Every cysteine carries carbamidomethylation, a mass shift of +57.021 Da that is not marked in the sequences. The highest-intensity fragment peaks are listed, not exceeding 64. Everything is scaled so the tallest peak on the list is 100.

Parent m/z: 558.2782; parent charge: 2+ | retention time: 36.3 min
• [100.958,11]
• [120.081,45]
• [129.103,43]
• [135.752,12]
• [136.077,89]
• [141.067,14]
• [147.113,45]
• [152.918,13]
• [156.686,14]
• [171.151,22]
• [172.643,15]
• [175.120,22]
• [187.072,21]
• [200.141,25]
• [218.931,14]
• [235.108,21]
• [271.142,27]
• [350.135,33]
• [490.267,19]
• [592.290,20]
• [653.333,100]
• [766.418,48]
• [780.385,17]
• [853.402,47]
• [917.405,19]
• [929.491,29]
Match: GEYIYTGNAK
How sure: 99%
PTMs: none; Monoisotopic mass: 1114.5295 Da; Precursor mass error: +11.1 ppm; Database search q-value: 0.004; Source protein: Retinoblastoma-binding protein 5 (RBBP5, Q15291); Observed mass: 1114.542 Da
Assignments: 129.103: y1-H2O+; 136.077: immonium Y; 147.113: y1+; 187.072: b2+; 200.141: y2-H2O+; 350.135: b3+; 490.267: y5+; 653.333: y6+; 766.418: y7+; 929.491: y8+

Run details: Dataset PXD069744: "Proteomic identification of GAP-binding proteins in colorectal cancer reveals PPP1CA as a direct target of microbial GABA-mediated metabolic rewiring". The sample material stems from Homo sapiens. Recorded for this sample: strain: RKO; material: cell lysate; health: colorectal cancer; treatment: glyceraldehyde 3-phosphate. Proteolysis: trypsin. Spectra were recorded on Orbitrap Fusion Lumos using HCD fragmentation.